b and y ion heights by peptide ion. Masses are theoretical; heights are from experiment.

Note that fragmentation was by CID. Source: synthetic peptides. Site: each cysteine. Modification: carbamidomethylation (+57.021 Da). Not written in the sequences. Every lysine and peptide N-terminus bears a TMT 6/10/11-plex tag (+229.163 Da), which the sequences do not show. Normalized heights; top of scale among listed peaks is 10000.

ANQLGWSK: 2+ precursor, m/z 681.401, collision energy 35
301.207 <1801> <b1>,
376.276 <2500> <y1>,
415.250 <2100> <b2>,
463.308 <5298> <y2>,
543.309 <6401> <b3>,
649.387 <3000> <y3>,
656.393 <5000> <b4>,
706.409 <10000> <y4>,
713.414 <3201> <b5>,
819.493 <4900> <y5>,
899.494 <3000> <b6>,
947.551 <1300> <y6>,
986.526 <1700> <b7>,
1061.594 <3201> <y7>

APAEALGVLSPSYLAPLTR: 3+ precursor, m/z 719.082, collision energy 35
243.655 <257> <y4²⁺>,
301.207 <257> <b1>,
417.248 <257> <y7²⁺>,
460.764 <257> <y8²⁺>,
469.297 <8334> <b3>,
486.303 <10000> <y4>,
509.290 <2693> <y9²⁺>,
552.806 <1667> <y10²⁺>,
557.341 <3976> <y5>,
598.340 <513> <b4>,
609.348 <1539> <y11²⁺>,
658.882 <513> <y12²⁺>,
669.377 <1667> <b5>,
670.425 <2052> <y6>,
687.393 <1155> <y13²⁺>,
782.461 <4105> <b6>,
833.488 <1026> <y7>,
839.482 <2693> <b7>,
920.520 <641> <y8>,
928.020 <385> <y18²⁺>,
938.551 <2821> <b8>,
1017.573 <7564> <y9>,
1051.635 <2309> <b9>,
1104.605 <4105> <y10>,
1138.667 <1924> <b10>,
1217.689 <641> <y11>

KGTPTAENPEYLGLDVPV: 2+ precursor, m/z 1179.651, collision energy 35
587.428 <100> <b1>,
742.411 <900> <b10²⁺>,
745.497 <200> <b3>,
823.943 <1500> <b11²⁺>,
880.485 <1300> <b12²⁺>,
908.996 <1000> <b13²⁺>,
943.598 <100> <b5>,
965.538 <700> <b14²⁺>,
1014.635 <500> <b6>,
1023.051 <10000> <b15²⁺>,
1072.586 <7300> <b16²⁺>,
1121.112 <100> <b17²⁺>,
1143.677 <400> <b7>,
1257.720 <800> <b8>,
1483.816 <200> <b10>,
1646.879 <200> <b11>,
1759.963 <200> <b12>

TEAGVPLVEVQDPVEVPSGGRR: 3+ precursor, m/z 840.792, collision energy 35
315.178 <200> <y6²⁺>,
364.712 <700> <y7²⁺>,
460.260 <200> <b2>,
527.294 <10000> <y10²⁺>,
588.319 <300> <b4>,
629.348 <600> <y6>,
687.387 <900> <b5>,
698.371 <400> <y13²⁺>,
728.416 <200> <y7>,
812.426 <100> <y15²⁺>,
857.459 <100> <y8>,
897.524 <400> <b7>,
917.495 <200> <y17²⁺>,
995.539 <200> <y19²⁺>,
996.593 <300> <b8>,
1031.058 <200> <y20²⁺>,
1053.580 <400> <y10>,
1095.579 <200> <y21²⁺>,
1125.635 <400> <b9>,
1173.629 <300> <b21²⁺>,
1224.704 <200> <b10>,
1352.762 <100> <b11>,
1467.789 <3101> <b12>,
1792.953 <100> <b15>

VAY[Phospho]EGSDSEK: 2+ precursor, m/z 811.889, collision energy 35
329.239 <1300> <b1>,
376.276 <2400> <y1>,
400.276 <400> <b2>,
505.318 <400> <y2>,
592.350 <4600> <y3>,
612.255 <400> <y8²⁺>,
643.305 <700> <b3>,
707.377 <600> <y4>,
772.348 <8599> <b4>,
794.409 <10000> <y5>,
829.369 <400> <b5>,
851.431 <1100> <y6>,
916.401 <200> <b6>,
980.473 <400> <y7>,
1031.428 <3301> <b7>,
1118.460 <300> <b8>,
1223.503 <400> <y8>,
1247.503 <800> <b9>,
1294.540 <1000> <y9>

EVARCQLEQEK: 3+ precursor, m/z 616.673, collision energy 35
343.213 <1100> <b4²⁺>,
359.213 <1200> <b1>,
376.276 <2600> <y1>,
423.229 <400> <b5²⁺>,
458.281 <900> <b2>,
487.258 <1500> <b6²⁺>,
505.318 <1801> <y2>,
529.318 <1801> <b3>,
543.800 <1200> <b7²⁺>,
582.300 <200> <y7²⁺>,
608.321 <2300> <b8²⁺>,
633.377 <2900> <y3>,
660.351 <300> <y8²⁺>,
672.351 <1500> <b9²⁺>,
685.419 <100> <b4>,
695.869 <1400> <y9²⁺>,
736.872 <2700> <b10²⁺>,
745.403 <5698> <y10²⁺>,
762.419 <1899> <y4>,
845.450 <10000> <b5>,
875.504 <1100> <y5>,
973.509 <200> <b6>,
1003.562 <200> <y6>,
1086.593 <200> <b7>,
1163.593 <300> <y7>,
1215.635 <300> <b8>

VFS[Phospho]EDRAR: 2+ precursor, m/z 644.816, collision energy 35
246.156 <1700> <y2>,
329.239 <3401> <b1>,
402.257 <10000> <y3>,
476.307 <3501> <b2>,
480.700 <200> <y7²⁺>,
522.242 <200> <b6²⁺>,
557.760 <1200> <b7²⁺>,
646.327 <200> <y5>,
772.348 <1000> <b4>,
813.325 <500> <y6>,
887.375 <6401> <b5>,
960.393 <1000> <y7>,
1043.476 <300> <b6>,
1114.513 <900> <b7>

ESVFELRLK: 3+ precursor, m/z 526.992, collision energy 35
359.213 <200> <b1>,
376.276 <1000> <y1>,
379.776 <10000> <y4²⁺>,
446.245 <100> <b2>,
489.360 <1200> <y2>,
545.313 <1000> <b3>,
567.366 <100> <y7²⁺>,
602.350 <400> <b8²⁺>,
610.882 <1000> <y8²⁺>,
692.382 <600> <b4>,
821.424 <3201> <b5>

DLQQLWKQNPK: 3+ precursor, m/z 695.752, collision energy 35
345.197 <2600> <b1>,
376.276 <2200> <y1>,
458.281 <1100> <b2>,
473.328 <6299> <y2>,
536.848 <2200> <y5²⁺>,
586.340 <1600> <b3>,
587.371 <2200> <y3>,
629.887 <3201> <y6²⁺>,
685.913 <3701> <b7²⁺>,
714.398 <1899> <b4>,
715.430 <2200> <y4>,
749.943 <4800> <b8²⁺>,
806.964 <10000> <b9²⁺>,
814.488 <1700> <y9²⁺>,
827.482 <2100> <b5>,
855.491 <800> <b10²⁺>,
871.030 <4199> <y10²⁺>,
1013.562 <900> <b6>,
1072.688 <600> <y5>,
1258.767 <400> <y6>,
1371.851 <200> <y7>,
1612.921 <200> <b9>

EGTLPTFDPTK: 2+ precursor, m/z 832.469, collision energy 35
359.213 <300> <b1>,
376.276 <1100> <y1>,
416.234 <200> <b2>,
477.323 <200> <y2>,
517.282 <1400> <b3>,
574.376 <10000> <y3>,
630.366 <2600> <b4>,
689.403 <300> <y4>,
727.419 <100> <b5>,
937.519 <100> <y6>,
975.535 <300> <b7>,
1034.572 <2500> <y7>,
1090.562 <8101> <b8>,
1147.656 <300> <y8>,
1288.662 <100> <b10>,
1305.725 <300> <y10>

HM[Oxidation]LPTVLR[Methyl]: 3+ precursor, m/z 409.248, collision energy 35
257.636 <3999> <b2²⁺>,
300.197 <10000> <y5²⁺>,
302.219 <200> <y2>,
314.178 <6099> <b3²⁺>,
356.739 <300> <y6²⁺>,
362.704 <100> <b4²⁺>,
367.229 <900> <b1>,
401.287 <400> <y3>,
430.257 <200> <y7²⁺>,
502.335 <800> <y4>,
514.265 <1000> <b2>,
599.388 <5801> <y5>,
627.349 <2400> <b3>,
712.472 <200> <y6>

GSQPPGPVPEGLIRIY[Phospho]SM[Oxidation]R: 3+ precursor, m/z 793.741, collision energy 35
287.192 <500> <b1>,
322.154 <200> <y2>,
326.612 <100> <y4²⁺>,
374.224 <1400> <b2>,
409.186 <100> <y3>,
461.204 <800> <y6²⁺>,
502.282 <10000> <b3>,
517.746 <300> <y7²⁺>,
574.288 <200> <y8²⁺>,
599.335 <900> <b4>,
602.799 <5498> <y9²⁺>,
652.216 <600> <y4>,
667.320 <700> <y10²⁺>,
696.388 <300> <b5>,
715.847 <7998> <y11²⁺>,
753.409 <4099> <b6>,
765.300 <1600> <y5>,
807.962 <2700> <b14²⁺>,
813.907 <900> <y13²⁺>,
842.418 <2500> <y14²⁺>,
850.462 <1200> <b7>,
864.504 <1700> <b15²⁺>,
890.944 <3401> <y15²⁺>,
921.401 <2000> <y6>,
939.471 <5498> <y16²⁺>,
949.530 <8101> <b8>,
986.019 <600> <b16²⁺>,
1003.500 <400> <y17²⁺>,
1029.535 <900> <b17²⁺>,
1034.485 <300> <y7>,
1046.583 <300> <b9>,
1103.052 <1200> <b18²⁺>,
1147.569 <200> <y8>,
1175.626 <3501> <b10>,
1204.591 <300> <y9>,
1232.647 <300> <b11>,
1333.633 <300> <y10>,
1345.731 <400> <b12>,
1430.686 <1100> <y11>,
1458.815 <500> <b13>